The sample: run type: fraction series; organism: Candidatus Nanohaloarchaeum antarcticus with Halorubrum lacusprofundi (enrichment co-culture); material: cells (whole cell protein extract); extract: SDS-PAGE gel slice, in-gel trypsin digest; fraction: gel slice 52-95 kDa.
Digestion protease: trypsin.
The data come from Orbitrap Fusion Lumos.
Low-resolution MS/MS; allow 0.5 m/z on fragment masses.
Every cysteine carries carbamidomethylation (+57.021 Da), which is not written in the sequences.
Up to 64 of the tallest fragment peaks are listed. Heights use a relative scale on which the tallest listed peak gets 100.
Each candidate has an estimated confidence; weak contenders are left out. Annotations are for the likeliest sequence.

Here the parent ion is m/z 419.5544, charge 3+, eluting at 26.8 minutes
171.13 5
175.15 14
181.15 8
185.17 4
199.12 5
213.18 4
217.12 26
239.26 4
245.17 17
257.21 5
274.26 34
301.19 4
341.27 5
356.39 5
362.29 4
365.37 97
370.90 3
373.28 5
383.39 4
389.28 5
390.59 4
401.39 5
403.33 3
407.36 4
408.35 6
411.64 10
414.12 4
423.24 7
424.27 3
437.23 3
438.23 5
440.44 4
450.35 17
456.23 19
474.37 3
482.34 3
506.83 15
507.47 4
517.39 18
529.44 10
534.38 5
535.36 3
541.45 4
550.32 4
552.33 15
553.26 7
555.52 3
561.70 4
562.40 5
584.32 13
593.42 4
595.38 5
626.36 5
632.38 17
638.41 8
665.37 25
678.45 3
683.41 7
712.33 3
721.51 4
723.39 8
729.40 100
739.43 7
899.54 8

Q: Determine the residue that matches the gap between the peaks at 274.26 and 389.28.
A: Observed difference: 115.02. Matching residue: aspartate (D). Residue mass: 115.03.

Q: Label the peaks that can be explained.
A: 175.15 [y1 +R], 274.26 [y2 +V], 389.28 [y3 +D], 517.39 [y4 +K], 632.38 [y5 +D], 729.40 [y6 +P], 365.37 [y6(2+)], 899.54 [y8 +GI], 450.35 [y8(2+)], 506.83 [y9(2+) +I], 245.17 [b2 +DE], 257.21 [y2-17], 217.12 [a2]

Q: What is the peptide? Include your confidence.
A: DEIGIPDKDVR
Match probability: 99%
Could also be: -

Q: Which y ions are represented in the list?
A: y1, y2, y3, y4, y5, y6, y8 and y9.

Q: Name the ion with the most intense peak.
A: m/z: 729.40 | Ion: y6 | Description: the last 6 residues (PDKDVR), charge 1+

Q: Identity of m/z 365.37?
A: m/z 365.37 is assigned as y6(2+), that is, the last 6 residues (PDKDVR), charge 2+.